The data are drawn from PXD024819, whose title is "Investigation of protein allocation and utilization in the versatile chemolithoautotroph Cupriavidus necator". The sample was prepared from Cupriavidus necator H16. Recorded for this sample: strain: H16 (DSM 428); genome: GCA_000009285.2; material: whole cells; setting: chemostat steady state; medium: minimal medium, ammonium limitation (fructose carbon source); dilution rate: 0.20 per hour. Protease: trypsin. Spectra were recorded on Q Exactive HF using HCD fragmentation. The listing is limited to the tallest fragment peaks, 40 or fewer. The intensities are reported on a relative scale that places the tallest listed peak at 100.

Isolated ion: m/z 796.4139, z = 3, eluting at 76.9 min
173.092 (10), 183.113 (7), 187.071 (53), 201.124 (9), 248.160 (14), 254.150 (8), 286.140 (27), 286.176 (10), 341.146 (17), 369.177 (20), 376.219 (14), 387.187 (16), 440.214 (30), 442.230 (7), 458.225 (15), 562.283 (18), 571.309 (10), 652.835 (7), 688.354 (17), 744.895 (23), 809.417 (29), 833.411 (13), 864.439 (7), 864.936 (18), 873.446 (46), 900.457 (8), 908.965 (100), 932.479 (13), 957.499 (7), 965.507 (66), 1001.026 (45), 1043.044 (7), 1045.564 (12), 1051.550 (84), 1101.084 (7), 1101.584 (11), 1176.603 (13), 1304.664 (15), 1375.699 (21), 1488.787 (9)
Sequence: DAVTALAQELAQMIVRDGEGATK - 0.99
Mods: none
Share of listed intensity explained: 96%
Backbone bonds with an ion: 17 of 22
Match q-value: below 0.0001
Protein: Arginine biosynthesis bifunctional protein ArgJ (argJ, Q0K6N4)
Residues: 261-283
Taxon: Cupriavidus necator
Measured neutral mass: 2386.220 Da
Stretches of unproven order: D1-A2, R16-D17, G18-E19, G20-A21, T22-K23
Assigned peaks:
173.09	internal TA
183.11	internal VT-H2O
187.07	b2
201.12	internal VT
248.16	y2
286.14	b3
286.18	internal TAL
369.18	b4-H2O
376.22	y4
387.19	b4
440.21	b5-H2O
442.23	internal LAQE
458.23	b5
562.28	y6
571.31	b6
652.84	y12++
688.35	y13++
744.90	y14++
809.42	y15++
833.41	y8
864.44	y16-H2O++
864.94	y16-NH3++
873.45	y16++
900.46	y17-NH3++
908.97	y17++
932.48	y9
965.51	y18++
1001.03	y19++
1043.04	y20-NH3++
1045.56	y10
1051.55	y20++
1101.08	y21++
1101.58	y21++ iso1
1176.60	y11
1304.66	y12
1375.70	y13
1488.79	y14